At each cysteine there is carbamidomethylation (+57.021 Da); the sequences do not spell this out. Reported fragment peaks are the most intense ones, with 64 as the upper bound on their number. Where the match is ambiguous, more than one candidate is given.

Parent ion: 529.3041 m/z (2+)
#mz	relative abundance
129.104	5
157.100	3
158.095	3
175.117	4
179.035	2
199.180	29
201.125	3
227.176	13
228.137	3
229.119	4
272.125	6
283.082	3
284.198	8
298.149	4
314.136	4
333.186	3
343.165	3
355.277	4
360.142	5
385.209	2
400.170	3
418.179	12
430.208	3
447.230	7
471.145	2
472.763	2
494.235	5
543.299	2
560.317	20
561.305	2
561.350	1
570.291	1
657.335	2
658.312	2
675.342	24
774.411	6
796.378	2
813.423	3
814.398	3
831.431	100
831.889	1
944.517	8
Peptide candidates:
1) IIGVDLNASR - near certain
Modified residues: none; Monoisotopic mass: 1056.5928 Da; Error: +0.8 ppm; Bond coverage: 8 of 9; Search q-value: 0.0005; Residues the ladder does not order: A8-S9
Fragment matches:
ion	m/z
y1	175.117
y3	333.186
y4	447.230
y5	560.317
y6	675.342
y7	774.411
y8	831.431
y9	944.517
y9²⁺	472.763
b2	227.176
b3	284.198
y1-NH3	158.095
y4-NH3	430.208
y5-NH3	543.299
y6-H2O	657.335
y6-NH3	658.312
y8-H2O	813.423
y8-NH3	814.398
a2	199.180
DL-CO internal	201.125
DL internal	229.119
GVD internal	272.125
IGVD internal	385.209

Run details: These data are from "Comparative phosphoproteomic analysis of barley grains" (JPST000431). Recorded for this sample: organism: Hordeum vulgare; material: seed embryo; extract: phosphopeptide enrichment (HAMMOC). The digestion used trypsin. The spectra were recorded on TripleTOF 5600.